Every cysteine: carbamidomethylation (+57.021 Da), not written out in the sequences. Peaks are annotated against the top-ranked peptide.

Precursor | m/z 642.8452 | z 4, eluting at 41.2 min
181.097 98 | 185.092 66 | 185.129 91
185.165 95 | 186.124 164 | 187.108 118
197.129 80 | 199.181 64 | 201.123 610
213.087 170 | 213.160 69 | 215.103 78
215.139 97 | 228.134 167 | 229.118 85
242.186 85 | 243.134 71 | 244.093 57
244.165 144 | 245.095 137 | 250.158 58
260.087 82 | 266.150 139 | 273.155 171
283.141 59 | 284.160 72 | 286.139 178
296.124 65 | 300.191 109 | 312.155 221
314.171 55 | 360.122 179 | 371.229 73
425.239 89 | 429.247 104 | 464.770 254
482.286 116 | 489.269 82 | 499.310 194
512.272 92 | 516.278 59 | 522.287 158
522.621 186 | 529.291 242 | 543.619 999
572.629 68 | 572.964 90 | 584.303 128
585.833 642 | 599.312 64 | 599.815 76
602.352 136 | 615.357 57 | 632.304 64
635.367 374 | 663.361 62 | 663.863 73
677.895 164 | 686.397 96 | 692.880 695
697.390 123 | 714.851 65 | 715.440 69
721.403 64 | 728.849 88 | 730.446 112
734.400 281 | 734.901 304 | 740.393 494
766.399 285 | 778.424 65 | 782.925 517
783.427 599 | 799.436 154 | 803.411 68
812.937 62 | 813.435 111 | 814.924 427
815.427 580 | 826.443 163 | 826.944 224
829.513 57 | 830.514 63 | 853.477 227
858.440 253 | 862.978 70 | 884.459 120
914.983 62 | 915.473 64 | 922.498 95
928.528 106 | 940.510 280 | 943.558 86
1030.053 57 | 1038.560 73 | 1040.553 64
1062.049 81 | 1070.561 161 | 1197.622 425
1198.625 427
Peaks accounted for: 499.310 -> y(4), 250.158 -> y(4)++, 928.528 -> y(9), 464.770 -> y(9)++, 529.291 -> y(10)++ +E, 585.833 -> y(11)++ +L, 635.367 -> y(12)++ +V, 692.880 -> y(13)++ +D, 766.399 -> y(14)++ +M[Oxidation], 814.924 -> y(15)++ +P, 543.619 -> y(15)+++, 858.440 -> y(16)++ +S, 572.629 -> y(16)+++, 914.983 -> y(17)++ +L, 1070.561 -> y(20)++ +PDV, 429.247 -> b(5), 740.393 -> b(8) +PDV, 853.477 -> b(9) +L, 940.510 -> b(10) +S, 1197.622 -> b(24)++, 482.286 -> y(4)-NH3, 1040.553 -> y(10)-NH3, 734.400 -> y(14)-CH4SO++, 782.925 -> y(15)-CH4SO++, 826.443 -> y(16)-CH4SO++, 1038.560 -> y(20)-CH4SO++, 1062.049 -> y(20)-NH3++, 283.141 -> b(4)-H2O, 922.498 -> b(10)-H2O, 185.092 -> internal SP, 185.165 -> internal VL-CO, 186.124 -> internal GK, 187.108 -> internal VS, 197.129 -> internal VP, 201.123 -> internal LS, 213.087 -> internal PD, 213.160 -> internal VL, 215.103 -> internal DV, 215.139 -> internal LE-CO, 243.134 -> internal LE, 245.095 -> internal PM[Oxidation], 266.150 -> internal SVP-H2O, 273.155 -> internal SGK, 284.160 -> internal SVP, 300.191 -> internal VLS, 312.155 -> internal PDV, 314.171 -> internal LEA, 360.122 -> internal PM[Oxidation]D, 425.239 -> internal PDVL, 512.272 -> internal PDVLS, 572.964 -> y(16)+++ 13C, 734.901 -> y(14)-CH4SO++ 13C, 783.427 -> y(15)-CH4SO++ 13C, 815.427 -> y(15)++ 13C, 826.944 -> y(16)-CH4SO++ 13C
Candidate sequences:
1) GVSGKPDVLSPM[Oxidation]DVLEAATSVPARR, probability 0.99
PTMs: oxidation on M12; Mass error: +5.4 ppm; Share of listed intensity explained: 73%; Backbone bonds with an ion: 12 of 24; Taxon: Coprothermobacter proteolyticus

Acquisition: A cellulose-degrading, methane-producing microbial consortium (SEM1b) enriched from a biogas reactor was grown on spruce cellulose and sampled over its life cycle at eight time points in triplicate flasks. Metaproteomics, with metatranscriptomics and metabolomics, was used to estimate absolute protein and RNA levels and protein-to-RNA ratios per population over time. Recorded for this sample: organism: SEM1b microbial consortium (Ruminiclostridium thermocellum, Coprothermobacter proteolyticus, Methanothermobacter thermautotrophicus and others); material: cells from culture; medium: spruce cellulose medium; time: 23 h. Proteins were subjected to digestion with trypsin. Instrument: Q Exactive; fragmentation: HCD.